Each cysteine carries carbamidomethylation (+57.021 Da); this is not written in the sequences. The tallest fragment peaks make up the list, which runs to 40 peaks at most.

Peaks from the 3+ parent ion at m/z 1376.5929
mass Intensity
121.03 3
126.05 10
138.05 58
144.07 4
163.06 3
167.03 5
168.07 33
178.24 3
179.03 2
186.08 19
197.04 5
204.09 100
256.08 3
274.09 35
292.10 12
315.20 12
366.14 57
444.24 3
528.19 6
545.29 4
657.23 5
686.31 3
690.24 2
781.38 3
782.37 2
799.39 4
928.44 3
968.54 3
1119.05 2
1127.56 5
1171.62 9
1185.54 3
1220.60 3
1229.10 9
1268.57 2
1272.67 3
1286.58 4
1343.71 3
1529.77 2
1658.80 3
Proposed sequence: ADGTVNQIEGEATPVN[+1872.6505]LTEPAK isolated at M+1
Reliability: 90%
Alternatives: -
PTMs: an N-glycan of composition HexNAc3Hex6NeuAc1 on N16; Share of listed intensity explained: 86%; Backbone bonds with an ion: 8 of 21; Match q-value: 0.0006; Taxon: Homo sapiens
Fragment ions:
315.20 → y3
444.24 → y4
545.29 → y5
968.54 → y9
686.31 → b7
799.39 → b8
928.44 → b9
1185.54 → b12
1286.58 → b13
781.38 → b8-H2O
782.37 → b8-NH3
1268.57 → b13-H2O
138.05 → HexNAc fragment oxonium
144.07 → HexNAc fragment oxonium
168.07 → HexNAc-2H2O oxonium
186.08 → HexNAc-H2O oxonium
204.09 → HexNAc oxonium
274.09 → NeuAc-H2O oxonium
292.10 → NeuAc oxonium
366.14 → HexHexNAc oxonium
528.19 → Hex2HexNAc oxonium
657.23 → HexHexNAcNeuAc oxonium
1127.56 → Y0²⁺
1229.10 → Y1²⁺

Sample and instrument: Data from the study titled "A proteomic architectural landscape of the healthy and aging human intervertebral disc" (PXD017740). Species sampled: Homo sapiens. Conditions of this sample: material: intervertebral disc; extract: 4M guanidine hydrochloride extract, tryptic peptides; fraction: high pH reversed-phase fraction 2. Enzyme used for proteolysis: trypsin. Instrument: Orbitrap Fusion Lumos; fragmentation: HCD.